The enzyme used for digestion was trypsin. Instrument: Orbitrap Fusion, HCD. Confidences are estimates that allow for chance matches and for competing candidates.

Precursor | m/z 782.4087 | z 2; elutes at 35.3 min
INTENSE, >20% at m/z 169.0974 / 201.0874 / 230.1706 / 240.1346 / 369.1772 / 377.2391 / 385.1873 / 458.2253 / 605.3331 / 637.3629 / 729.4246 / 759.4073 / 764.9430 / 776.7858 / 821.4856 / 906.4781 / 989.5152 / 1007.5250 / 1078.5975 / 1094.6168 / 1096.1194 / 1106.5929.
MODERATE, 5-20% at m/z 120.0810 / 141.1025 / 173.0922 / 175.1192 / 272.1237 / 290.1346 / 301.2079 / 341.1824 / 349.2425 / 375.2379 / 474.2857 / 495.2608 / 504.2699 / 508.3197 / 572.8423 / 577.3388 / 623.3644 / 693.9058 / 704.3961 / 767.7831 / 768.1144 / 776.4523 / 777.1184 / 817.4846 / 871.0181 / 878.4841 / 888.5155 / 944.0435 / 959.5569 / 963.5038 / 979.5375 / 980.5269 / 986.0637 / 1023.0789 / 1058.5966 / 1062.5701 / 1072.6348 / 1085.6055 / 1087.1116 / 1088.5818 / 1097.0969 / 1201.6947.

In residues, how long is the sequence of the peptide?
A total of 13 residues.

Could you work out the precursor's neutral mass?
1562.803 Da. Working: subtract the proton mass 1.00728 from the m/z, then multiply by 2.

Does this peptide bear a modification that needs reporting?
Yes, this peptide carries a TMT 6/10/11-plex tag on the N-terminus.

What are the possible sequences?
(+229.16)-FPMPGFTVPAAEA (prob. 99%)

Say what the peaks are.
120.0810 -> F immonium | 201.0874 -> y2-H2O | 230.1706 -> cleaved tag | 240.1346 -> int. PAA | 272.1237 -> y3-H2O | 290.1346 -> y3 | 349.2425 -> a1 | 369.1772 -> int. PAAE | 377.2391 -> b1 | 458.2253 -> y5 | 577.3388 -> a3 | 605.3331 -> b3 | 759.4073 -> b5 | 878.4841 -> a6 | 906.4781 -> b6 | 989.5152 -> b7-H2O | 1007.5250 -> b7 | 1078.5975 -> a8 | 1088.5818 -> b8-H2O | 1106.5929 -> b8

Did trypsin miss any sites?
Missed cleavages: none.

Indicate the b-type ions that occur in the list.
b1, b3, b5, b6, b7 and b8.